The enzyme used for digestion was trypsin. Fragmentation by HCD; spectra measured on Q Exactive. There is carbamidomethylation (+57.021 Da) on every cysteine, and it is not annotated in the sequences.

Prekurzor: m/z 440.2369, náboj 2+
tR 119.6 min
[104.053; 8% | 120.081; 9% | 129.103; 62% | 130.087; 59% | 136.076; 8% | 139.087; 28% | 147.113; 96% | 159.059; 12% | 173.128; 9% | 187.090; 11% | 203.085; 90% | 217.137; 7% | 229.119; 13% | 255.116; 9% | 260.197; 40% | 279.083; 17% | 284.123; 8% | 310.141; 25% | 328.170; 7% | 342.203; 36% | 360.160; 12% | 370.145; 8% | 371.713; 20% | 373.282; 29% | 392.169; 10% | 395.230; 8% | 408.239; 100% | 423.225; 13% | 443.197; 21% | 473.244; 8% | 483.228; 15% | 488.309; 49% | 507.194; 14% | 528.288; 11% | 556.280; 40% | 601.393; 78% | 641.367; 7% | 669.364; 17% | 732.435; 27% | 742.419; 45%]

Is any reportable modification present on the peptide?
Yes. Modification(s): oxidation on M1.

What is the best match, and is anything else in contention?
M[Oxidation]MLDLLK (95%)

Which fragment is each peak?
147.11 = y1 +K; 260.20 = y2 +L; 373.28 = y3 +L; 488.31 = y4 +D; 601.39 = y5 +L; 732.44 = y6 +M; 279.08 = b2 +M[Oxidation]M; 392.17 = b3 +L; 507.19 = b4 +D; 129.10 = y1-H2O; 130.09 = y1-NH3; 328.17 = b3-CH4SO; 443.20 = b4-CH4SO; 556.28 = b5-CH4SO; 669.36 = b6-CH4SO; 408.24 = precursor-CH4SO²⁺; 342.20 = int. LDL; 360.16 = int. MLD; 473.24 = int. MLDL; 104.05 = immonium M

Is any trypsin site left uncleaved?
Count: 0.

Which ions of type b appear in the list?
b2, b3 and b4.